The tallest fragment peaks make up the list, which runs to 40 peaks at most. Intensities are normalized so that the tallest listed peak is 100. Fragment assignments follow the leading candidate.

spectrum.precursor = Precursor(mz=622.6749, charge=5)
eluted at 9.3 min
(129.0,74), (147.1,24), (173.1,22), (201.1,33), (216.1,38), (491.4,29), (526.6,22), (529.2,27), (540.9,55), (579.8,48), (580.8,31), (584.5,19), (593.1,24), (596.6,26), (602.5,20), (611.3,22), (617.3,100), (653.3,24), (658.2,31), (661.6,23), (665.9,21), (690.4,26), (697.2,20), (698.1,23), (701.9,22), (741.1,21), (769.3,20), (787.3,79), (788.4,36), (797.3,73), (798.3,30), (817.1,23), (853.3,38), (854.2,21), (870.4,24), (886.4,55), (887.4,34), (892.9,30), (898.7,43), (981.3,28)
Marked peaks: 147.1 y1 +K; 653.3 y5; 797.3 y14++; 690.4 y20+++; 898.7 y26+++; 201.1 b2 +LS; 787.3 b17++; 129.0 y1-H2O; 173.1 a2
Proposed peptide: LSSQESNHSAGGGGSC[Carbamidomethyl]GGSSHQIHHEDYVK, probability 90%
PTMs: carbamidomethylation on C16 | Molecular formula: C125H189N43O49S | Precursor mass error: +1.3 ppm | Share of listed intensity explained: 29% | Observed mass: 3108.338 Da | Order not shown by the fragments: L1-S2, S3-Q4, E5-A10, G11-C16, G18-H25, E26-V29

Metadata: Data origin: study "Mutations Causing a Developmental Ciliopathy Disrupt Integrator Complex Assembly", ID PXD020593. Organisms in this study: Drosophila melanogaster and Homo sapiens. Experimental condition: strain: S2. Protein digestion was performed with trypsin. MS used: Orbitrap Fusion. Expect fragment mass errors of up to 0.5 m/z.